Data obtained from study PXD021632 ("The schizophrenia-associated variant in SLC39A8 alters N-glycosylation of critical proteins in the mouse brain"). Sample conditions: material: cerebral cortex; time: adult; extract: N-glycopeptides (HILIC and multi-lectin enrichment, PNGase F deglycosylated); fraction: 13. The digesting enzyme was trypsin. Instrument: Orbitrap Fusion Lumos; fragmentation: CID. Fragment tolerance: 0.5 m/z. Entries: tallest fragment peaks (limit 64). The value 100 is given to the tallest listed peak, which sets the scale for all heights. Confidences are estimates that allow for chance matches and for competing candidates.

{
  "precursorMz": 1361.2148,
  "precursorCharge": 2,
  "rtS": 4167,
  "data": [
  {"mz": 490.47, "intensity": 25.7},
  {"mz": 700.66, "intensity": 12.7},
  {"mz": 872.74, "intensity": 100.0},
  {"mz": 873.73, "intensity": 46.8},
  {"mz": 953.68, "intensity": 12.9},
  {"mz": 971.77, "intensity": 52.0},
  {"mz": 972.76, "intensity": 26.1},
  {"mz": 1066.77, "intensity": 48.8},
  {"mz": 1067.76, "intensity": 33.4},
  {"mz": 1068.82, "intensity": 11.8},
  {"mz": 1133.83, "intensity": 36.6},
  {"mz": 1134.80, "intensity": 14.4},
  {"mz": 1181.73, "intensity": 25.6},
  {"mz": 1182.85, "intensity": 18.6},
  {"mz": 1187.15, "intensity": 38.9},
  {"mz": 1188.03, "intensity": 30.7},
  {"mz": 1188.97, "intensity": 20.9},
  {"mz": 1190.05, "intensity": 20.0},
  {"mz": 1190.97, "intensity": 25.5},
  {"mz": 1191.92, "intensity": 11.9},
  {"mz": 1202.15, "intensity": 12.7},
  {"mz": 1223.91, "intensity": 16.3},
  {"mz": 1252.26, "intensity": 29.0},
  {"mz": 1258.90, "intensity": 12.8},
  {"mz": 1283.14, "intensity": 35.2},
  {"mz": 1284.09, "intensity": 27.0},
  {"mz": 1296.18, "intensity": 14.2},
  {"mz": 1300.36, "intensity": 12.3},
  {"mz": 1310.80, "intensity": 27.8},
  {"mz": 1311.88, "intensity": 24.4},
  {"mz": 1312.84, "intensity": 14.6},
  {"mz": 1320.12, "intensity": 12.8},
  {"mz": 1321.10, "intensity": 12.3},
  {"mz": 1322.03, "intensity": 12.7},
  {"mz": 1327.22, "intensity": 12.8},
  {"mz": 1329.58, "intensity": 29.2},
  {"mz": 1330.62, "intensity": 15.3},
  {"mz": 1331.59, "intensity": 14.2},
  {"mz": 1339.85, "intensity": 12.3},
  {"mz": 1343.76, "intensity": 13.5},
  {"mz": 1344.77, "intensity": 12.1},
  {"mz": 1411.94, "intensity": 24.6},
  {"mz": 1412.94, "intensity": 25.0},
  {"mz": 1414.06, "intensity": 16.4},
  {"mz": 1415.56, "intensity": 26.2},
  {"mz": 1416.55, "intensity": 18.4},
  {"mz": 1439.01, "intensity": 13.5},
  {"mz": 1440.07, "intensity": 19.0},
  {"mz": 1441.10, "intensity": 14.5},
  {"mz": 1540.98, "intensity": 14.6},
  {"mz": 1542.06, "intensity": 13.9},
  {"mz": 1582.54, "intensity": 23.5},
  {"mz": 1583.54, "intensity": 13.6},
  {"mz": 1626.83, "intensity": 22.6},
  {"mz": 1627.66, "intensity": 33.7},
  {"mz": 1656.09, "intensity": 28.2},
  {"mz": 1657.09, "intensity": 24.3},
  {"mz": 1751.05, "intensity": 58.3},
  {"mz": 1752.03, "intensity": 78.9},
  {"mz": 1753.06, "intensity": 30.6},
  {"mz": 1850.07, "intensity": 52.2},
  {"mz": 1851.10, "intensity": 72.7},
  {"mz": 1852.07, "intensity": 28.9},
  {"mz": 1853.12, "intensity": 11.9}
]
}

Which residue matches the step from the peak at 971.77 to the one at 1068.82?
The observed gap, 97.05, agrees with the residue mass of proline (P), 97.05.

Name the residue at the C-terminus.
Arginine (R).

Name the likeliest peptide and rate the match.
[TMT6plex]-IFPIGDVPLETEDLTSWLYQR
Confidence in the match: 99%

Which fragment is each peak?
1066.77: y8; 1181.73: y9; 1310.80: y10; 1751.05: y14; 1850.07: y15; 490.47: b2; 700.66: b4; 872.74: b6; 971.77: b7; 1068.82: b8; 1411.94: b11; 1540.98: b12; 1656.09: b13; 953.68: b7-H2O or y7; 873.73: b6 iso1; 972.76: b7 iso1; 1067.76: y8 iso1; 1182.85: y9 iso1; 1311.88: y10 iso1; 1412.94: b11 iso1; 1542.06: b12 iso1; 1657.09: b13 iso1; 1851.10: y15 iso1